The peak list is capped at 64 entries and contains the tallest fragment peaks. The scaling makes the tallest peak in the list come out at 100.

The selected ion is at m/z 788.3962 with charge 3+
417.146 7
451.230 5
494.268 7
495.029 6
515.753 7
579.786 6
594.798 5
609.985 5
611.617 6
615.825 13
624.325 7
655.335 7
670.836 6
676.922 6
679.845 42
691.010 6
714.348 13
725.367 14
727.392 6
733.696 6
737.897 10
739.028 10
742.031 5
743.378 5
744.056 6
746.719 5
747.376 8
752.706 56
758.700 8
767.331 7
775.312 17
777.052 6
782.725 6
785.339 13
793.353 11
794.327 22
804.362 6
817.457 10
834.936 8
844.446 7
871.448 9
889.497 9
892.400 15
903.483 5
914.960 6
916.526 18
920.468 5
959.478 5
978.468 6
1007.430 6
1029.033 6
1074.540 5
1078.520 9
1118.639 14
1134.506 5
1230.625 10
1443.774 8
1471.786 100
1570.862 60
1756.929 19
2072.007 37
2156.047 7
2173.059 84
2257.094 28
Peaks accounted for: 1471.79 b13, 2173.06 b20, 1570.86 b14, 679.85 b12^2, 2072.01 b19, 2257.09 b21-NH3, 1756.93 b16, 916.53 b8, 775.31 y8-H2O, 892.40 y9, 615.83 b11^2, 1230.63 b11, 817.46 b7, 1078.52 b20-NH3^2, 834.94 b15-NH3^2, 2156.05 b20-NH3, 782.73 prec-NH3^3, 727.39 b13-H2O^2, 670.84 b12-H2O^2
Putative IDs: {"TVDPKLYVADQQLVDAADETTA": "90%"}
Modified residues: none; Chemical formula: C102H163N25O39; Intensity explained: 56%; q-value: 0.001; Source protein: ATP-dependent RNA helicase cgh-1 (cgh-1, Q95YF3); Position in protein: 409-430; Species: Caenorhabditis elegans; Observed mass: 2362.167 Da; Termini: one end was not made by the enzyme

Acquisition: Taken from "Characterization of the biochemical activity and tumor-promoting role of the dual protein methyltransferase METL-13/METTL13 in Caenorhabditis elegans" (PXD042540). The origin of the sample is Caenorhabditis elegans. The protease used was Glu-C.